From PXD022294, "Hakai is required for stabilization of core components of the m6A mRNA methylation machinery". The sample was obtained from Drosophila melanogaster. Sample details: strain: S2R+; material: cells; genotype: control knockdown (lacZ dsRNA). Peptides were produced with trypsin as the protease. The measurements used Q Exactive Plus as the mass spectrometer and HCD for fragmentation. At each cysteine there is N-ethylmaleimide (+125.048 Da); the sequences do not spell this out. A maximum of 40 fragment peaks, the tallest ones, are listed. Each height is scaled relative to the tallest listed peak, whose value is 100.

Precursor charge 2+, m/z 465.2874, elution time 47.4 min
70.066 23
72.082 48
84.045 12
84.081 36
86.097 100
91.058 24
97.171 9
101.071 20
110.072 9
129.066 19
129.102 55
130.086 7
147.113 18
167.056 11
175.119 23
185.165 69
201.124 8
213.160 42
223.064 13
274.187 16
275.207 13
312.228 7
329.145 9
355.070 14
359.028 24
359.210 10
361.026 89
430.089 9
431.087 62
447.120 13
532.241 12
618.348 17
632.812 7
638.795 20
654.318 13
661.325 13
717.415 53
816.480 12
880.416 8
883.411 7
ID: IVVIDDKK
Assignment confidence: near certain
Modified residues: none | Chemical formula: C42H76N10O13 | Calculated monoisotopic mass: 928.5593 Da | Intensity explained: 50% | Bond coverage: 5 of 7 | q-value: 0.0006 | Source protein: DNA-directed RNA polymerase I subunit RPA1 (RpI1, P91875) | Protein positions: 1329-1336 | Organism: Drosophila melanogaster | Precursor neutral mass: 928.560 Da
Fragment matches:
  72.082 imm. V
  84.081 imm. K-NH3
  86.097 imm. L/I
  129.102 y1-H2O
  130.086 y1-NH3
  147.113 y1
  185.165 a2
  213.160 b2
  275.207 y2
  312.228 b3
  359.210 y6(2+)
  618.348 y5
  717.415 y6
  816.480 y7